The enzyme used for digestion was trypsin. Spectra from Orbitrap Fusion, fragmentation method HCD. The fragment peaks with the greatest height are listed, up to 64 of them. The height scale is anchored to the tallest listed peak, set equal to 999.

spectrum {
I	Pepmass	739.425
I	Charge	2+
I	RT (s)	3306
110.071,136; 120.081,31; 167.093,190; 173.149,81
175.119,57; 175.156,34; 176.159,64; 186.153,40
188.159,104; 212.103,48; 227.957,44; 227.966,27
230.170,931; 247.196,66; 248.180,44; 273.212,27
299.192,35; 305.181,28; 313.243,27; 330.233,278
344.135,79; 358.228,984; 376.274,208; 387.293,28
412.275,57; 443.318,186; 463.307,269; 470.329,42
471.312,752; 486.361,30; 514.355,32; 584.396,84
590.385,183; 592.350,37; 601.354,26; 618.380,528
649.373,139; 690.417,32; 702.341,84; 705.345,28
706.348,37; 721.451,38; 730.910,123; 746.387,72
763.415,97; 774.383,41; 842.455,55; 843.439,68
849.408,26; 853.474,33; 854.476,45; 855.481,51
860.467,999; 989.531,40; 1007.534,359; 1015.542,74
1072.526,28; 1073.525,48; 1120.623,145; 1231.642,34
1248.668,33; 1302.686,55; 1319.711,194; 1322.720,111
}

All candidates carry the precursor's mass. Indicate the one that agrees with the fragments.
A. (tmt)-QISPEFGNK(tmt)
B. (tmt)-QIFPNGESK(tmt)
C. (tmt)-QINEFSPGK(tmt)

Selected: B, (tmt)-QIFPNGESK(tmt). How many b and y ions match? 5 for A, 12 for B and 5 for C.

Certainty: 0.99
Fragment ions: y6 = 860.467; b1 = 358.228; intact tag = 230.170; b2 = 471.312; b3 = 618.380; y7 = 1007.534; a1 = 330.233; y2 = 463.307; y1 = 376.274; a2 = 443.318; a3 = 590.385; y8 = 1120.623; y4 = 649.373; parent-17^2 = 730.910; y5 = 763.415; b7 = 1015.542; y5-17 = 746.387; y6-17 = 843.439; y6-18 = 842.455; int PN = 212.103; y7-18 = 989.531; y3 = 592.350; imm. F = 120.081; b3-17 = 601.354